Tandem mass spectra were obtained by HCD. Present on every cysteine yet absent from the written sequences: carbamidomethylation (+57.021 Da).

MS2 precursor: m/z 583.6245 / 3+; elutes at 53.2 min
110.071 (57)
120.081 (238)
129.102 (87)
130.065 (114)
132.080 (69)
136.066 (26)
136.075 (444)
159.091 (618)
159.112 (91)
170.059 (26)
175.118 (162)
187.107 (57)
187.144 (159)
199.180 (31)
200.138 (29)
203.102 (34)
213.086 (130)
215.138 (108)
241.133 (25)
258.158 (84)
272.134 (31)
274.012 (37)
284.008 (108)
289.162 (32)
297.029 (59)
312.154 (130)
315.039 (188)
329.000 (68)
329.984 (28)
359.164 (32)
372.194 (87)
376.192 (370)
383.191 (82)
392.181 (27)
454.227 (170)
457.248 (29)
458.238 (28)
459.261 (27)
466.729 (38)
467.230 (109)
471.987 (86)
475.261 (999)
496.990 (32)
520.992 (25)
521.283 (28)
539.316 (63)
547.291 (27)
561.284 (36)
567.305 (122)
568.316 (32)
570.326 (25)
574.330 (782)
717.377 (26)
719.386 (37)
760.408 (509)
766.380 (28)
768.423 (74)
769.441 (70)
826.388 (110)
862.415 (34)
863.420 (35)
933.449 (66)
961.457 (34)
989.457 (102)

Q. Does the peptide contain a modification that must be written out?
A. No, nothing to report.

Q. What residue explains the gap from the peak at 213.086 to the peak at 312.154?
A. Gap 99.068: valine (V), residue mass 99.068.

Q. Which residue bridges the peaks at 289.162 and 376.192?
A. Measured gap 87.030 versus residue mass 87.032: a match to serine (S).

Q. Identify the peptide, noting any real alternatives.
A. PDVAALSDGYWVVSNR
Reliability: 99%
Not ruled out: none

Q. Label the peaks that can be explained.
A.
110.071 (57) ?
120.081 (238) ?
129.102 (87) ?
130.065 (114) ?
132.080 (69) ?
136.066 (26) ?
136.075 (444) immonium Y
159.091 (618) immonium W
159.112 (91) VS-CO internal
170.059 (26) ?
175.118 (162) y1
187.107 (57) VS internal
187.144 (159) ?
199.180 (31) ?
200.138 (29) ?
203.102 (34) ?
213.086 (130) b2
215.138 (108) ?
241.133 (25) ?
258.158 (84) ?
272.134 (31) y2-NH3
274.012 (37) ?
284.008 (108) ?
289.162 (32) y2
297.029 (59) ?
312.154 (130) b3
315.039 (188) ?
329.000 (68) ?
329.984 (28) ?
359.164 (32) y3-NH3
372.194 (87) y6-NH3++
376.192 (370) y3
383.191 (82) b4
392.181 (27) ?
454.227 (170) b5
457.248 (29) y4-H2O
458.238 (28) y4-NH3
459.261 (27) ?
466.729 (38) ?
467.230 (109) ?
471.987 (86) ?
475.261 (999) y4
496.990 (32) ?
520.992 (25) ?
521.283 (28) ?
539.316 (63) ?
547.291 (27) ?
561.284 (36) ?
567.305 (122) ?
568.316 (32) ?
570.326 (25) ?
574.330 (782) y5
717.377 (26) ?
719.386 (37) ?
760.408 (509) y6
766.380 (28) ?
768.423 (74) ?
769.441 (70) ?
826.388 (110) b9
862.415 (34) ?
863.420 (35) ?
933.449 (66) ?
961.457 (34) a10
989.457 (102) b10